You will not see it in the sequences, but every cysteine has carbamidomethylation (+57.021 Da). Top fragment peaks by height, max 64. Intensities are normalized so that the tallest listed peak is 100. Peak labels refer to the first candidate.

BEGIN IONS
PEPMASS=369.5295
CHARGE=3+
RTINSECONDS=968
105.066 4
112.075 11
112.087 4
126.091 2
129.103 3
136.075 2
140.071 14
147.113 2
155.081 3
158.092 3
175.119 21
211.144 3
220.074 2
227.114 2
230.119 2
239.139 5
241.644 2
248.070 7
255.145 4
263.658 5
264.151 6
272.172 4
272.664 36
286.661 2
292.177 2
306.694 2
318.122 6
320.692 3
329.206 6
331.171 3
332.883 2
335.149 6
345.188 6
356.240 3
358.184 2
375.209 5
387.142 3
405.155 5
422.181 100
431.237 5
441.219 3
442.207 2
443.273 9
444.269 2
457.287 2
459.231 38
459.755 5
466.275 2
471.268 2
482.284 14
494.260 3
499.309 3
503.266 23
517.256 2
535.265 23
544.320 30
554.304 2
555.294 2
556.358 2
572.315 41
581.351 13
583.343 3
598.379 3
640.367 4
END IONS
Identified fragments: y1 +R at 175.119 | y2 +C at 335.149 | y3 +S at 422.181 | y4 +I at 535.265 | y7²⁺ +RNI at 459.755 | y8²⁺ +S at 503.266 | b3 +TSR at 345.188 | b4 +N at 459.231 | b4²⁺ at 230.119 | b5 +I at 572.315 | b5²⁺ at 286.661 | y1-NH3 at 158.092 | y2-NH3 at 318.122 | y3-NH3 at 405.155 | y4-H2O at 517.256 | y8-H2O²⁺ at 494.260 | b4-H2O at 441.219 | b4-NH3 at 442.207 | b5-H2O at 554.304 | b5-NH3 at 555.294 | a4 at 431.237 | a5 at 544.320 | int(SC-CO) at 220.074 | int(SC) at 248.070 | int(SRN) at 358.184 | int(SRNI) at 471.268 | Imm-R-NH3 at 112.087
Candidate: TSRNIISCR
Chance of being right: 0.99
Formula: C43H79N17O15S | Explained intensity: 64% | Bonds covered: 8 of 8 | Measured neutral mass: 1105.567 Da | Residues whose order the peaks leave open: none

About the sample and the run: Sample details: run type: standard; material: synthetic tryptic peptide pool. MS instrument: Orbitrap Fusion ETD | fragmentation: HCD. No biological sample was used; the peptides were synthesised.